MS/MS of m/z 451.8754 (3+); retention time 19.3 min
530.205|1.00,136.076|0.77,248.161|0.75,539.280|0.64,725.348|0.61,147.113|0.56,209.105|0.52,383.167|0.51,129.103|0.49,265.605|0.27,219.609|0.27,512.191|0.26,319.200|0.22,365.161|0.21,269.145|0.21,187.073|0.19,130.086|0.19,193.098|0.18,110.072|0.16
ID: AHSSM(ox)VGEGYATK
Posterior probability: 99%
Elemental formula: C56H88N16O21S
Theoretical neutral mass: 1352.6031 Da
Mass error: +1.0 ppm
From protein: Phosphoglycerate kinase (PANT1444_LOCUS7628, A0A7S0HER1)
Location: 185-197
Measured neutral mass: 1352.604 Da
Order not shown by the fragments: A1-H2, G7-E8, G9-Y10
What each peak is: imm H = 110.072, y1-H2O = 129.103, y1-NH3 = 130.086, imm Y = 136.076, y1 = 147.113, internal-GE = 187.073, b2 = 209.105, y2 = 248.161, b5++ = 265.605, y3 = 319.200, b4-H2O = 365.161, b4 = 383.167, b5-H2O = 512.191, b5 = 530.205, y5 = 539.280, y7 = 725.348

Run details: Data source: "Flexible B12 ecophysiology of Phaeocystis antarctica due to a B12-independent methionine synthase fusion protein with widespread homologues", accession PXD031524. This one is from Phaeocystis antarctica. The study examines how the Antarctic haptophyte Phaeocystis antarctica responds to a matrix of iron and vitamin B12 conditions, testing whether it requires B12. Cultures were analysed by label-free shotgun proteomics with proteogenomics, which detected a B12-independent methionine synthase fusion protein (MetE-fusion). Enzyme used for proteolysis: trypsin. These spectra were measured on Q Exactive.